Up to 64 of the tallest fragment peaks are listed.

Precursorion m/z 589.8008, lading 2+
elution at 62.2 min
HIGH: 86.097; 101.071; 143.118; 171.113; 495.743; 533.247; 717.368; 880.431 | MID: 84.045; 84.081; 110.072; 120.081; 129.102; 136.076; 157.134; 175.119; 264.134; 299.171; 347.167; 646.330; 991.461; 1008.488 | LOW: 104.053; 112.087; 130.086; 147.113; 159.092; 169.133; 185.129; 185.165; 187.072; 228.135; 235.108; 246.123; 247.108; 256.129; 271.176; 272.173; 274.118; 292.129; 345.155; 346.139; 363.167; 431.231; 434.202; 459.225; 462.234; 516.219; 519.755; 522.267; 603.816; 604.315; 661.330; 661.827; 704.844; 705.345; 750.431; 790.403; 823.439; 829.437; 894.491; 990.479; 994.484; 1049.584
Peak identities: 175.119 = y1 | 347.167 = y3 | 533.247 = y4 | 646.330 = y5 | 717.368 = y6 | 880.431 = y7 | 1008.488 = y8 | 171.113 = b2 | 299.171 = b3 | 462.234 = b4 | 516.219 = y4-NH3 | 990.479 = y8-H2O | 991.461 = y8-NH3 | 495.743 = y8-H2O++ | 143.118 = a2 | 271.176 = a3 | 157.134 = int(AL-CO) | 185.129 = int(AL) | 228.135 = int(VQ) | 235.108 = int(YA) | 264.134 = int(QY-CO) | 292.129 = int(QY) | 363.167 = int(QYA) | 84.045 = Imm-Q-NH3 | 86.097 = Imm-L/I | 101.071 = Imm-Q | 112.087 = Imm-R-NH3 | 136.076 = Imm-Y | 159.092 = Imm-W
Leading candidate: AVQYALWGDR
P(correct): 50%
Alternatives: AVQYAIWGDR (50%)
Observed mass: 1177.587 Da

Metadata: Sample: Methylocystis hydrogenophila. Sample details: strain: SC2; material: cells. Protease: trypsin. MS instrument: Q Exactive.